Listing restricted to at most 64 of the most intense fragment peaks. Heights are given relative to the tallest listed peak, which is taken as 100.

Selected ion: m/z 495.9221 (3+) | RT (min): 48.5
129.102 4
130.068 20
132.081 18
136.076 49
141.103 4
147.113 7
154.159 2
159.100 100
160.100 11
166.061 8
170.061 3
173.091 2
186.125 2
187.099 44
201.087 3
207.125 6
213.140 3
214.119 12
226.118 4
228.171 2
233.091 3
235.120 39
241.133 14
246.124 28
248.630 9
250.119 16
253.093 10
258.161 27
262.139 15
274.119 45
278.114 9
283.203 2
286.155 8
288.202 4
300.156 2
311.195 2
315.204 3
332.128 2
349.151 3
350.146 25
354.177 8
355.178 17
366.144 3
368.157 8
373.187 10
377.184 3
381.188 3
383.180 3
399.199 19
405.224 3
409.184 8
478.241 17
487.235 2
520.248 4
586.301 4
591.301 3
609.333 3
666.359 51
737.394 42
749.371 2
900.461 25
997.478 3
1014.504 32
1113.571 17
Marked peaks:
* 129.10 = y1-H2O
* 136.08 = imm(Y)
* 147.11 = y1
* 248.63 = y4++
* 262.14 = y2
* 349.15 = internal NYA
* 350.15 = internal PHD
* 355.18 = b3-H2O
* 373.19 = b3
* 377.18 = internal VNY
* 381.19 = y3-H2O
* 399.20 = y3
* 405.22 = internal GLPH
* 478.24 = y4-H2O
* 586.30 = b5
* 609.33 = y5
* 666.36 = y6
* 737.39 = y7
* 749.37 = b6
* 900.46 = y8
* 997.48 = y9-NH3
* 1014.50 = y9
* 1113.57 = y10
Ranking: {"VSWVNYAGLPHDK": "confident, 99%"}
PTMs: none
Monoisotopic mass: 1484.7412 Da
Error: +2.2 ppm
Cleavages seen: 10 of 12
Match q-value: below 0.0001
Source protein: O-succinylhomoserine sulfhydrylase (BruAb1_0807, Q57DV9)
Protein's organism: Brucella abortus
Neutral mass: 1484.744 Da

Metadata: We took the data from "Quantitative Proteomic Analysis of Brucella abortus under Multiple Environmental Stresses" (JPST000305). The sample material stems from Brucella abortus. Sample conditions: strain: 104-M; material: cells. Proteolysis: trypsin. Acquired on Q Exactive.